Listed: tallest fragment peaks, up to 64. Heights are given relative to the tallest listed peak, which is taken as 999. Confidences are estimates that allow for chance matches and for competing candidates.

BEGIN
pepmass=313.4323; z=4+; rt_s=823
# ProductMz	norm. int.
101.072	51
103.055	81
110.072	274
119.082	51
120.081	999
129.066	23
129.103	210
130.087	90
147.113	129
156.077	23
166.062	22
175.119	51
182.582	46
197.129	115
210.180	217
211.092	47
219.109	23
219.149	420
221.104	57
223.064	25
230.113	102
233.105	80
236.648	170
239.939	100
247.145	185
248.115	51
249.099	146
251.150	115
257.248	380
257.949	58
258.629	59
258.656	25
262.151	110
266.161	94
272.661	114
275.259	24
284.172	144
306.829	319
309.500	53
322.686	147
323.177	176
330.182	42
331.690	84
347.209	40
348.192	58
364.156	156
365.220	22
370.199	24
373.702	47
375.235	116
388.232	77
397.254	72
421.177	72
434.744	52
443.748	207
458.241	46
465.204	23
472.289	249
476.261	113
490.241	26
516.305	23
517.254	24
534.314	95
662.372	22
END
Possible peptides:
  FVTQIQHIHK	secure, 99%
Chemical formula: C58H91N17O14; Calculated mass: 1249.6931 Da; Precursor error: +5.5 ppm; Cleavages seen: 8 of 9; Protein match: Protein Jumonji (JARID2, Q92833); Species: Homo sapiens; Precursor neutral mass: 1249.700 Da
Annotated peaks:
* 147.113 = y1
* 284.172 = y2
* 397.254 = y3
* 534.314 = y4
* 662.372 = y5
* 331.690 = y5++
* 388.232 = y6++
* 247.145 = b2
* 348.192 = b3
* 129.103 = y1-H2O
* 130.087 = y1-NH3
* 266.161 = y2-H2O
* 516.305 = y4-H2O
* 323.177 = y5-NH3++
* 443.748 = y7-NH3++
* 330.182 = b3-H2O
* 458.241 = b4-H2O
* 219.149 = a2
* 230.113 = int(TQ)
* 251.150 = int(HI)
* 101.072 = Q immonium
* 110.072 = H immonium
* 120.081 = F immonium

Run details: Sampled organism(s): Homo sapiens. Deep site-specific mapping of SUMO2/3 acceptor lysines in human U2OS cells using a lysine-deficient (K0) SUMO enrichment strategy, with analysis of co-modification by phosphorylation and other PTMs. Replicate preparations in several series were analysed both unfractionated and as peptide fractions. Experimental condition: strain: U2OS; material: cells; method: Q Exactive HF; fraction: F6. Enzyme used for proteolysis: trypsin. Fragmentation | HCD.